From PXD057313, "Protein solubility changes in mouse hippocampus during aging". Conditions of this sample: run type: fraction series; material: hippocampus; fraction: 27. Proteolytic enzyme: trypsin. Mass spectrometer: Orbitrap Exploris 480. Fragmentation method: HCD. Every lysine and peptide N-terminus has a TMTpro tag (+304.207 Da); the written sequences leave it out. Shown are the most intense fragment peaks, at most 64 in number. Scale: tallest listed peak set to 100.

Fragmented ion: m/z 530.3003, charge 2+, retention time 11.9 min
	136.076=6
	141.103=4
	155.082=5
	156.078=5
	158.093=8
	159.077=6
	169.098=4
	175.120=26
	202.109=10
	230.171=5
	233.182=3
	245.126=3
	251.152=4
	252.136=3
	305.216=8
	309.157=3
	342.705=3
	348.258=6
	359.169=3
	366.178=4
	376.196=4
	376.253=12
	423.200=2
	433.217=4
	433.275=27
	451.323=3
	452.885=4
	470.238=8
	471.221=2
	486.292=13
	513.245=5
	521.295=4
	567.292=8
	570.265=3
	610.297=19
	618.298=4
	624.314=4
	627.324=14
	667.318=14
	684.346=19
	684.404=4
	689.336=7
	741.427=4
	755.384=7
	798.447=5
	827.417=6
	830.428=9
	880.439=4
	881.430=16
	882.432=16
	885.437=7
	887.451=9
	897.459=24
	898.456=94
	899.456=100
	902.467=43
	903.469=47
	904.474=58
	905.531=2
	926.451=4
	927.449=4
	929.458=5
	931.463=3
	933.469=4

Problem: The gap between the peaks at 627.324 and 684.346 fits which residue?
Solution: The observed gap, 57.022, agrees with the residue mass of glycine (G), 57.021.

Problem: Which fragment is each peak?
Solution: y1 +R 175.120; y4 +GGS 376.196; y5 +G 433.217; y7 +PP 627.324; y8 +G 684.346; b1 +A 376.253; b2 +G 433.275; b5 +PPG 684.404; b6 +G 741.427; b7 +G 798.447; y1-NH3 158.093; y2-NH3 245.126; y4-NH3 359.169; y6-NH3 513.245; y7-NH3 610.297; y8-NH3 667.318; a1 348.258; parent-H2O^2 521.295; int. GPP 252.136; int. GPPG 309.157; int. PPGGG 366.178; intact tag 305.216

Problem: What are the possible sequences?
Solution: AGPPGGGSR
How sure: 99%
Alternatives: none close

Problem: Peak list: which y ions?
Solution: y1, y4, y5, y7 and y8.